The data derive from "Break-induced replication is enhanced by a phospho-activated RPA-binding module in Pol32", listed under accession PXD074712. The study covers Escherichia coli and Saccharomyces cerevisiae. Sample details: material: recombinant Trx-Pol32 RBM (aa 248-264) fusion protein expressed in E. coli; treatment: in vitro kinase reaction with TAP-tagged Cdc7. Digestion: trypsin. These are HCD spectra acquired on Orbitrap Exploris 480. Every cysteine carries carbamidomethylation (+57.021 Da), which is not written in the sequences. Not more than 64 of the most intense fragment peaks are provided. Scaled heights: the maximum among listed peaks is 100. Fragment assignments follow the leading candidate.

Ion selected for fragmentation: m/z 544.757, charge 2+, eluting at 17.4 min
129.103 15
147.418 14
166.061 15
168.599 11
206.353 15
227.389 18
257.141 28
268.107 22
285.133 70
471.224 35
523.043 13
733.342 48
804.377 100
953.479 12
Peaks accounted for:
m/z 804.38: y7
m/z 471.22: y8++ +H
m/z 285.13: b2 +FH
m/z 257.14: a2
Peptide: FHESGNLER [90%]
Theoretical neutral mass: 1087.5047 Da
Cleavages seen: 2 of 8
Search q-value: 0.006
Residues whose order the peaks leave open: E3-R9